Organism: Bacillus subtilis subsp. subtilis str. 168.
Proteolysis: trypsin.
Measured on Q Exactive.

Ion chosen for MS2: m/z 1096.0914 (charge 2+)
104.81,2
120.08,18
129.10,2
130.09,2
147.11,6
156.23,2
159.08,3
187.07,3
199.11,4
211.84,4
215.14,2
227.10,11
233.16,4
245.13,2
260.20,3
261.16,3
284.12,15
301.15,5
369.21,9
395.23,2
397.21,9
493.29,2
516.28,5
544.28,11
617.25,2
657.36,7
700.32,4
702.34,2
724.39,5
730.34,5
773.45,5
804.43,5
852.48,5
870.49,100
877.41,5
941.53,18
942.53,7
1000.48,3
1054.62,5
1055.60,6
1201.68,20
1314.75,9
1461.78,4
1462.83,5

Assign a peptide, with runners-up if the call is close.
N(deam)AFPEGLFIFLAPPSLSELK, probability 0.98

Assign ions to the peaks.
mz,ion
870.49,y8
1201.68,y11
941.53,y9
120.08,imm F
284.12,internal PEG
227.10,internal PE
544.28,internal PEGLF
1314.75,y12
397.21,internal PEGL
657.36,internal PEGLFI
147.11,y1
730.34,b7
1054.62,y10
877.41,b8
773.45,y7
852.48,y8-H2O
199.11,internal PE-CO
233.16,internal LF-CO
159.08,a2
187.07,b2
260.20,y2
261.16,internal LF
617.25,b6
702.34,a7
395.23,internal PPSL
130.09,y1-NH3
245.13,internal FP
129.10,y1-H2O